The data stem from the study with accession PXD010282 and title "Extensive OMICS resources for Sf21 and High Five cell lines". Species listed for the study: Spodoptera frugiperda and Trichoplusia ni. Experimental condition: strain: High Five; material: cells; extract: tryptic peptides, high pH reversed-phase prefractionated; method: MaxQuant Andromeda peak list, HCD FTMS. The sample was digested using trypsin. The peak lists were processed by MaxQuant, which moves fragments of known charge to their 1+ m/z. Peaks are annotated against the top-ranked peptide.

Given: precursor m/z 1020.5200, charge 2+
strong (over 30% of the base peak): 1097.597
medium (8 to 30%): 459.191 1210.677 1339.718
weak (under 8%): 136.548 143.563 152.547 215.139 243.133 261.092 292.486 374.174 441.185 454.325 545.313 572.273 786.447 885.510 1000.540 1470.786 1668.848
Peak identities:
545.31 → y5
786.45 → y7 +LQ
885.51 → y8 +V
1000.54 → y9 +D
1097.60 → y10 +P
1210.68 → y11 +I
1339.72 → y12 +E
1668.85 → y15 +PTM
243.13 → b2 +LE
215.14 → a2
261.09 → int. ME
374.17 → int. MEI
459.19 → int. EPTM
572.27 → int. PTMEI
Sequences that fit:
* LEEPTMEIPDVLQGEIAR - very high, 99%
Chemical formula: C88H146N22O31S
Share of listed intensity explained: 92%
Organism: Trichoplusia ni
Observed mass: 2039.025 Da
Order taken from the database: L1-E2, P4-M6, L12-Q13, G14-R18